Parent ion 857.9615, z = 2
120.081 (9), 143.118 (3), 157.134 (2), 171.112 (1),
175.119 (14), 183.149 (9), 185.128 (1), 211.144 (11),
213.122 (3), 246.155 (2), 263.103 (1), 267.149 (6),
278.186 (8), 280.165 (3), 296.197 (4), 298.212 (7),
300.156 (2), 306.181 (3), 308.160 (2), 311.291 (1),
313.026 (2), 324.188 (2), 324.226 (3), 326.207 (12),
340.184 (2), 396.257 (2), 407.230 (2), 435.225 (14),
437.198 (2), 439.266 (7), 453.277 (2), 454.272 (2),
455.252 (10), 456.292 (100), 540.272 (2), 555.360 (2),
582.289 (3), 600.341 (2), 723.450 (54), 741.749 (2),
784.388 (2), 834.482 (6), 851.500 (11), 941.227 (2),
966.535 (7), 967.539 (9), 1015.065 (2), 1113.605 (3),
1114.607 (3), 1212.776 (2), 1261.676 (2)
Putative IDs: {"[Acetyl]-LGLEFFDQPAVPLAR": "firm, 99%"}
Mods: acetylation on the N-terminus
Molecular formula: C81H123N19O22
Calculated mass: 1713.9090 Da
Error: -0.3 ppm
Share of listed intensity explained: 72%
Protein match: DNA-3-methyladenine glycosylase (MPG, P29372)
Measured neutral mass: 1713.908 Da
Stretches of unproven order: L1-G2, D7-Q8, P9-A10, P12-L13
Peak assignments:
120.081 F immonium
143.118 internal GL-CO
171.112 internal GL
175.119 y1
183.149 internal PL-CO
185.128 a2
211.144 internal PL
213.122 b2
246.155 y2
263.103 internal FD
298.212 a3
300.156 internal GLE
326.207 b3
439.266 y4-NH3
455.252 b4
456.292 y4
555.360 y5
723.450 y7
834.482 y8-NH3
966.535 y9
1113.605 y10
1114.607 y10 iso1

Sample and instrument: The sample derives from Homo sapiens. Proteins were proteolysed with trypsin. Fragmentation used: HCD.